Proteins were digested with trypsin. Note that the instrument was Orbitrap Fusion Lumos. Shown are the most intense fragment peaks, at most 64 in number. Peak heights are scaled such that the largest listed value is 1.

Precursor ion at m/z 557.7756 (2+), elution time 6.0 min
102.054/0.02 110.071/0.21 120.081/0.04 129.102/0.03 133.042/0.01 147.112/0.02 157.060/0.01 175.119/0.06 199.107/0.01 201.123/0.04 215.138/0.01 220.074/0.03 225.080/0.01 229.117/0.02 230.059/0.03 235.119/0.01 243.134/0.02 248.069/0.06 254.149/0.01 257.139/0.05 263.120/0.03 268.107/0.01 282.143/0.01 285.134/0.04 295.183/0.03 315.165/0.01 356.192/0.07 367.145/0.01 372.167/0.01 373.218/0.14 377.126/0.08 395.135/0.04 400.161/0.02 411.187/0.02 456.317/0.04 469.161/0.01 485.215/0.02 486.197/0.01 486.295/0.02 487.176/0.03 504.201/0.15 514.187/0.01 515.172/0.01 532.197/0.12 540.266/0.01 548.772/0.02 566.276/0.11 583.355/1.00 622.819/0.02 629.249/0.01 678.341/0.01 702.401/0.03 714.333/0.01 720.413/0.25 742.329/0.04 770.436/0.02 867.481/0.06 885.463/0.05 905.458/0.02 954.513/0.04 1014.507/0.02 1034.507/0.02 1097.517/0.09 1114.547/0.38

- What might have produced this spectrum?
  #1 C(+57.02)SFHPIPTR | 99%

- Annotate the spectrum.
  imm H at 110.071 | imm F at 120.081 | a1 at 133.042 | y1 at 175.119 | internal PT at 199.107 | a2 at 220.074 | b2-H2O at 230.059 | internal HP at 235.119 | b2 at 248.069 | internal FH-CO at 257.139 | internal FH at 285.134 | y3-NH3 at 356.192 | a3 at 367.145 | internal SFH at 372.167 | y3 at 373.218 | b3-H2O at 377.126 | b3 at 395.135 | b7-H2O^2+ at 411.187 | a4 at 504.201 | b4-H2O at 514.187 | b4 at 532.197 | p-H2O^2+ at 548.772 | y5 at 583.355 | b5 at 629.249 | y6-H2O at 702.401 | a6 at 714.333 | y6 at 720.413 | b6 at 742.329 | y7 at 867.481 | y8 at 954.513 | p at 1114.547

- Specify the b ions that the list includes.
  b2, b3, b4, b5 and b6.

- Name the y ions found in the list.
  y1, y3, y5, y6, y7 and y8.

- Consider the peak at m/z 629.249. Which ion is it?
  At m/z 629.249 the ion is b5, which denotes the first 5 residues (CSFHP), charge 1+.